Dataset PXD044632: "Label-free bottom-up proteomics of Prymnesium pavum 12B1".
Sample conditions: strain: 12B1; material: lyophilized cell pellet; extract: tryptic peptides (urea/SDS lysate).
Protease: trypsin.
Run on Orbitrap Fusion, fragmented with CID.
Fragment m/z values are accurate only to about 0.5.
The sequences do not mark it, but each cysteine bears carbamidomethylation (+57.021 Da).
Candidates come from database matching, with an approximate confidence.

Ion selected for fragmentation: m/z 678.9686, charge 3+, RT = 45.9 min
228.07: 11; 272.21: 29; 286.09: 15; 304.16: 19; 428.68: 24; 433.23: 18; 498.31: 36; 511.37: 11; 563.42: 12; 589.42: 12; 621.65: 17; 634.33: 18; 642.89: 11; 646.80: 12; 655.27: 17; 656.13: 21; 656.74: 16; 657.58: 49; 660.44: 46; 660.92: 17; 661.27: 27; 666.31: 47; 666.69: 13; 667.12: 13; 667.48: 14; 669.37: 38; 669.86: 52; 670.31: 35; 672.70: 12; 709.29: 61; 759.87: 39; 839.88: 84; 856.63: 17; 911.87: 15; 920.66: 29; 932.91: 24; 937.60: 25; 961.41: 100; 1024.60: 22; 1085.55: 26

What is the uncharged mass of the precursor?
It is 2033.884 Da, since (m/z − 1.00728) × 3 gives that value.

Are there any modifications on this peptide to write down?
No modification to report.

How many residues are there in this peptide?
Residue count: 18.

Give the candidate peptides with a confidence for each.
IGGECTPGELSETDREER, 0.99

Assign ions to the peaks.
y17^2+ 961.41; y14^2+ 839.88; y12^2+ 709.29; b13-H2O^2+ 657.58; b13^2+ 666.31; y13^2+ 759.87; y16^2+ 932.91; y2 304.16; y3 433.23; y11^2+ 660.92; y2-H2O 286.09; y4 589.42; b3 228.07; y8^2+ 511.37

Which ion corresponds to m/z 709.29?
The peak at m/z 709.29 is the ion y12^2+, which here means the last 12 residues (PGELSETDREER), charge 2+.

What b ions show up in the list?
b3 and b13.

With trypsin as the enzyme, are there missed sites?
The chain stayed uncut after R15, which makes 1.